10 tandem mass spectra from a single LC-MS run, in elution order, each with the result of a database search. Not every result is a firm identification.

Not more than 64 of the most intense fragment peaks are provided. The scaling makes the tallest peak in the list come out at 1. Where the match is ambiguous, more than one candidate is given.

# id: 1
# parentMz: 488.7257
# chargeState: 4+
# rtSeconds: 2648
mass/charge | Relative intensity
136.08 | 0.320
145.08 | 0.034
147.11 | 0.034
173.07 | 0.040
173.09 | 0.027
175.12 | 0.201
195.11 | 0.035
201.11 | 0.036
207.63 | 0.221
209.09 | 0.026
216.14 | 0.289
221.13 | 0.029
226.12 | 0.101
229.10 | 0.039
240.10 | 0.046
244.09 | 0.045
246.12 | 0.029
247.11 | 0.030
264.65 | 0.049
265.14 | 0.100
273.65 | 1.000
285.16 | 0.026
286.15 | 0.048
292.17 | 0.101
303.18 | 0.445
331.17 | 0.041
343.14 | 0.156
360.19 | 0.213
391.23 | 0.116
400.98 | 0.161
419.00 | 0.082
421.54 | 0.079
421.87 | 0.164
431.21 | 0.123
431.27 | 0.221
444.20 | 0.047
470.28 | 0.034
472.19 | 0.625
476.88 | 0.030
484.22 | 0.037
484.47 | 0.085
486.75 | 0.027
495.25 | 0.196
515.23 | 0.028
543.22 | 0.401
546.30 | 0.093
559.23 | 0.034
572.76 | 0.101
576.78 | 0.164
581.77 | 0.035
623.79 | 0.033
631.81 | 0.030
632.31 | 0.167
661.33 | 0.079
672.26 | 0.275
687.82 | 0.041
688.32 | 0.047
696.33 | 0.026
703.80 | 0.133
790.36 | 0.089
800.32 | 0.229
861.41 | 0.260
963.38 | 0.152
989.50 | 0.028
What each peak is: -
Proposed sequence: unknown

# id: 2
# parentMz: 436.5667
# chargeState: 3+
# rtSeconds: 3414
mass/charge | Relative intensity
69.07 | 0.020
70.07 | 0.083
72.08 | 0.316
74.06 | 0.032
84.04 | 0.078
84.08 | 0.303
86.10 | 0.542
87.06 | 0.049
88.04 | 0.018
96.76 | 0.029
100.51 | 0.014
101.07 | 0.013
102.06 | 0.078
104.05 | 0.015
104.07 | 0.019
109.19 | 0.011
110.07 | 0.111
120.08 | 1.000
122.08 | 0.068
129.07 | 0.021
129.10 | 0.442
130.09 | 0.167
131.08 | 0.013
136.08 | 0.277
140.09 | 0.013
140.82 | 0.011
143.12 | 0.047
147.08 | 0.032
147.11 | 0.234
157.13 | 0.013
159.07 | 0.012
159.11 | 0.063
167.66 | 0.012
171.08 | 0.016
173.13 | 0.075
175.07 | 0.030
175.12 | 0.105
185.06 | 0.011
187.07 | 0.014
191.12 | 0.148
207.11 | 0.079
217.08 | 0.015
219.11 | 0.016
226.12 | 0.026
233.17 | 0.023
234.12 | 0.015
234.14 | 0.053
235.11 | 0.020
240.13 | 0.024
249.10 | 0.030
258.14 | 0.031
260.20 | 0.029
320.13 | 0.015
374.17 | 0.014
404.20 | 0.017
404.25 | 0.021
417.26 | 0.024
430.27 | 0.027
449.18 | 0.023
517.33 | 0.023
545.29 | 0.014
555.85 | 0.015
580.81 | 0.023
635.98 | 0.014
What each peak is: 147.11 = y1, 74.06 = y1²⁺, 404.25 = y3, 517.33 = y4, 430.27 = y7²⁺, 545.29 = y9²⁺, 580.81 = y10²⁺, 219.11 = b2, 129.10 = y1-H2O, 130.09 = y1-NH3, 258.14 = y2-H2O, 191.12 = a2, 159.07 = AD-CO internal, 187.07 = AD internal, 72.08 = V immonium, 84.04 = E-H2O immonium, 84.08 = K-NH3 immonium, 86.10 = L/I immonium, 88.04 = D immonium, 102.06 = E immonium, 120.08 = F immonium
Proposed sequence: FADDDKVLKEK - 65%

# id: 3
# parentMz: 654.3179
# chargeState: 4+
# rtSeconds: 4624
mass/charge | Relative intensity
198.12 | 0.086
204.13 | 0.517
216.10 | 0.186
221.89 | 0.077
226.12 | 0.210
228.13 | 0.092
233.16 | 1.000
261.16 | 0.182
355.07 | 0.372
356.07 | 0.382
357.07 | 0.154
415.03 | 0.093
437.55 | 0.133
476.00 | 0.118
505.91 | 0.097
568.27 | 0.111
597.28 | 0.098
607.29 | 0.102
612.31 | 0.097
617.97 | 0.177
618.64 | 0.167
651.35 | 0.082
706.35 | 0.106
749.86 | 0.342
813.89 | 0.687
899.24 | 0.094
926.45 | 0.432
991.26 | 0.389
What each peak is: 607.29 = y10²⁺, 437.55 = y11³⁺, 706.35 = y12²⁺, 749.86 = y13²⁺, 813.89 = y15²⁺, 926.45 = y17²⁺, 617.97 = y17³⁺, 261.16 = b2, 233.16 = a2, 198.12 = PQ-CO internal, 216.10 = NT internal, 226.12 = PQ internal
Proposed sequence: FISAENTPQGASTPTAQETHNKER - 90%

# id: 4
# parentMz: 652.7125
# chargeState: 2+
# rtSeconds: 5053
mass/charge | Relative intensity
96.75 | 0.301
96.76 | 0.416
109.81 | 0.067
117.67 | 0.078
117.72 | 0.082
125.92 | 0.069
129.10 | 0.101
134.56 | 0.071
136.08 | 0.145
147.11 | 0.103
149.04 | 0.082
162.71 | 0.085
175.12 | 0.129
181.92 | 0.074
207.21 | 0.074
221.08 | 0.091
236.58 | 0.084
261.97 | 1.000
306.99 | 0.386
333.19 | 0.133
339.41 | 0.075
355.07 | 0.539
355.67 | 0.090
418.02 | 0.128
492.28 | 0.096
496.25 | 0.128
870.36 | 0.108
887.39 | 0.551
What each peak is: -
Proposed sequence: not identified

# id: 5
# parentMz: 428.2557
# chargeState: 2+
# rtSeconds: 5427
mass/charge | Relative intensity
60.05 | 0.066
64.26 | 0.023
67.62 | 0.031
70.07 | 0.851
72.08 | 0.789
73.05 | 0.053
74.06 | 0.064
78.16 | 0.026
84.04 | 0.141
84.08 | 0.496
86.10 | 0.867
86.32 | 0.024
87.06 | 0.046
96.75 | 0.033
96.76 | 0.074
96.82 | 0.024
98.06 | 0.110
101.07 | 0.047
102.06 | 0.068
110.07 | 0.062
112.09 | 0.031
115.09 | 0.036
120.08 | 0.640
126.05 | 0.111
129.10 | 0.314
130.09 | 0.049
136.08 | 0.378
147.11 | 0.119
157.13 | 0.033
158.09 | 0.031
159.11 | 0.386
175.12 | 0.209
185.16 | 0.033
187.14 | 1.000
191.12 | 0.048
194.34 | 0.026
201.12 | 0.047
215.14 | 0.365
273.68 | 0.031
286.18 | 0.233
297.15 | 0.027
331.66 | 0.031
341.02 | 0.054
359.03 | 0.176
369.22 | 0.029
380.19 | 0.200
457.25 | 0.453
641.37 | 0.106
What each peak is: 175.12 = y1, 457.25 = y4, 641.37 = y6, 215.14 = b2, 286.18 = b3, 158.09 = y1-NH3, 74.06 = a1, 187.14 = a2, 70.07 = P immonium, 86.10 = L/I immonium, 87.06 = N immonium, 112.09 = R-NH3 immonium
Proposed sequence: TLAIPANR - 25%

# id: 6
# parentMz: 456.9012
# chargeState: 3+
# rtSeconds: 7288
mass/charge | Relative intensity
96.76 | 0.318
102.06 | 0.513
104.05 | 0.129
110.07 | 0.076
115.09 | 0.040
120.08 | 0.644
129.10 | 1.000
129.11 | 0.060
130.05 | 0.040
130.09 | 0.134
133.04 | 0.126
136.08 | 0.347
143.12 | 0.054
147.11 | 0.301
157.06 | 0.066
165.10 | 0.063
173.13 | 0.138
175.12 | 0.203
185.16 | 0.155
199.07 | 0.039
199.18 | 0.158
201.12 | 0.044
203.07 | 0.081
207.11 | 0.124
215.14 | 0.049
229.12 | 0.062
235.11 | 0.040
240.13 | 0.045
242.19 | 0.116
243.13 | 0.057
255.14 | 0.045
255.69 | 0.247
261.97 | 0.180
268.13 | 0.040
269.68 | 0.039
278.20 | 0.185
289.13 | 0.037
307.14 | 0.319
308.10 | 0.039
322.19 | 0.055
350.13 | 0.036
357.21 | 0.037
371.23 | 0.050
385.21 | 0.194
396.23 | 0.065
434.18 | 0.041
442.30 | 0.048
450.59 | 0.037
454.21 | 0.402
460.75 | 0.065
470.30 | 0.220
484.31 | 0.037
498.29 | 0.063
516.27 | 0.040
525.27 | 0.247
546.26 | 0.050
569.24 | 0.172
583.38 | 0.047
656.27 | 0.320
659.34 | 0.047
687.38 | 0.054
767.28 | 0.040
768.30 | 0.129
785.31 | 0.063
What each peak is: -
Proposed sequence: no peptide assigned

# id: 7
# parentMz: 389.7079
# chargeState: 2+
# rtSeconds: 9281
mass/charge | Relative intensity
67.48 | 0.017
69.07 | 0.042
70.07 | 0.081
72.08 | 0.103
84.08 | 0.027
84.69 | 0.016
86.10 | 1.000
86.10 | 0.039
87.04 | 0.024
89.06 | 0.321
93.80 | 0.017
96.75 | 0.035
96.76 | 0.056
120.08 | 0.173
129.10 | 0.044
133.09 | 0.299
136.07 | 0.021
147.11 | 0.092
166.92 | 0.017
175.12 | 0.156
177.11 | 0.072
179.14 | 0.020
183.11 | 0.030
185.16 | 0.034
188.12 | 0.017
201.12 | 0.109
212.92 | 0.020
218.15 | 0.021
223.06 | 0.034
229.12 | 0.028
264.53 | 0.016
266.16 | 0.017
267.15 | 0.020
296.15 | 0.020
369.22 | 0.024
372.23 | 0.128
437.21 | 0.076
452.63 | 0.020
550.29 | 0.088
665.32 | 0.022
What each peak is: 147.11 = y1, 218.15 = y2, 550.29 = y5, 665.32 = y6, 229.12 = b2, 129.10 = y1-H2O, 201.12 = a2, 84.08 = K-NH3 immonium, 86.10 = L/I immonium, 120.08 = F immonium
Proposed sequence: LDANFAK - 55%

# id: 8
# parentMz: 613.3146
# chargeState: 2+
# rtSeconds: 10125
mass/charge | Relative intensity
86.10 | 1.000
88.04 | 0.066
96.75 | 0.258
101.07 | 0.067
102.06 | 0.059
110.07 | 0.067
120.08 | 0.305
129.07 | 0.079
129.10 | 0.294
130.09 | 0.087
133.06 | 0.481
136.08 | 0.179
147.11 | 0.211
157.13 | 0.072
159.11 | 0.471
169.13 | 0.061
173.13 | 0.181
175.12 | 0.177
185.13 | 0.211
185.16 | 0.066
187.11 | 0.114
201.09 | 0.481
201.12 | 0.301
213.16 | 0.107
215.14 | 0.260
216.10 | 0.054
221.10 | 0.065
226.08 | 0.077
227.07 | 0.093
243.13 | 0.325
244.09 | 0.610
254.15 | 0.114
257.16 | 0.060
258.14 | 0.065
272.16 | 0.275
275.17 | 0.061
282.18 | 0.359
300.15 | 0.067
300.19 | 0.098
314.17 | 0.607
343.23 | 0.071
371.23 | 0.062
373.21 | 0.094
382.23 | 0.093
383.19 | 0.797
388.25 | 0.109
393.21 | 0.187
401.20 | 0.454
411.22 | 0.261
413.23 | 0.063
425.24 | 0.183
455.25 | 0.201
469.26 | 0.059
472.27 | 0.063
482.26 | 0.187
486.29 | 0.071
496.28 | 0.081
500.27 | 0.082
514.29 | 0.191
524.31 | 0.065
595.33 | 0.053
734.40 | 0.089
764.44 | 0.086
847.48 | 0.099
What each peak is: 147.11 = y1, 275.17 = y2, 388.25 = y3, 764.44 = y6, 244.09 = b2, 129.10 = y1-H2O, 130.09 = y1-NH3, 257.16 = y2-H2O, 258.14 = y2-NH3, 371.23 = y3-NH3, 226.08 = b2-H2O, 227.07 = b2-NH3, 88.04 = a1, 216.10 = a2, 86.10 = L/I immonium, 101.07 = Q immonium, 120.08 = F immonium, 136.08 = Y immonium
Proposed sequence: DQFANYVIQK - 85%

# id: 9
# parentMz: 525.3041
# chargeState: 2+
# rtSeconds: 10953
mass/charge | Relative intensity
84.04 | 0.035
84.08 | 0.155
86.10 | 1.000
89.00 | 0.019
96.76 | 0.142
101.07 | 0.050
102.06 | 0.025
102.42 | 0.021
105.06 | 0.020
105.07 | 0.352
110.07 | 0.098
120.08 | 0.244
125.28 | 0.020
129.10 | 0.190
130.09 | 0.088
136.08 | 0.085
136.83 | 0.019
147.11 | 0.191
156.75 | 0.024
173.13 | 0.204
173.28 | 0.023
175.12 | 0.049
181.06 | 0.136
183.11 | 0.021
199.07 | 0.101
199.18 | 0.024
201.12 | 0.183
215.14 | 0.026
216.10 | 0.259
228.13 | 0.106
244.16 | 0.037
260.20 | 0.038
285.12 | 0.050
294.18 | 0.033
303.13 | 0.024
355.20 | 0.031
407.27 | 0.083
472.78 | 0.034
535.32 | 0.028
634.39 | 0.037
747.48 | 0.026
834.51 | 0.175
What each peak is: 147.11 = y1, 294.18 = y2, 407.27 = y3, 834.51 = y7, 216.10 = b2, 129.10 = y1-H2O, 130.09 = y1-NH3, 199.07 = b2-NH3, 173.13 = SL-CO internal, 183.11 = SL-H2O internal, 201.12 = SL internal, 228.13 = QV internal, 84.04 = Q-NH3 immonium, 84.08 = K-NH3 immonium, 86.10 = L/I immonium, 101.07 = Q immonium, 120.08 = F immonium
Proposed sequence: TNQVSLIFK - 55%

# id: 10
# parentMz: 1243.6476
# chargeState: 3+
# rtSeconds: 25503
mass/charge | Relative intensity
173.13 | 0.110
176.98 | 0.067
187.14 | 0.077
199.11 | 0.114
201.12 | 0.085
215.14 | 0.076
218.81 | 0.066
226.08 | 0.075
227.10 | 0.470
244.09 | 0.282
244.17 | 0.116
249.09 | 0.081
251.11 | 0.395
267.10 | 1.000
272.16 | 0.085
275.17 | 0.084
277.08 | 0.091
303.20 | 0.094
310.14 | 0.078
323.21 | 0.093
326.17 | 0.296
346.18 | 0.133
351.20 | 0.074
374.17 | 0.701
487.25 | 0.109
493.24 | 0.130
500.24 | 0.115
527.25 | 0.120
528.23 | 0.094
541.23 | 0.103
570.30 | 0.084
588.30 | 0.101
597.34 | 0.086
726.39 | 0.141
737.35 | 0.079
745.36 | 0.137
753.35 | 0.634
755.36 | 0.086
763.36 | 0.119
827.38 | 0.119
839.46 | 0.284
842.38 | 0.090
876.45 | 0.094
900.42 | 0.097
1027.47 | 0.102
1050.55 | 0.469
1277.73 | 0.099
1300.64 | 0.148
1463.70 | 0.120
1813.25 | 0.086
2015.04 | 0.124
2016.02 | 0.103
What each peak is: 303.20 = y3, 1050.55 = y10, 1300.64 = y12, 1463.70 = y13, 2015.04 = y18, 763.36 = b8, 876.45 = b9, 745.36 = b8-H2O
Proposed sequence: AIYEAASGIPGPVFVELPIDILYSYPSVSTEFVGK - 60%

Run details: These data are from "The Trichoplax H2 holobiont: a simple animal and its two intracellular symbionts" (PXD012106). The sample was taken from Trichoplax sp. H2. Conditions of this sample: material: whole animals. The proteins were cleaved with trypsin. Fragmentation: HCD; instrument: Q Exactive.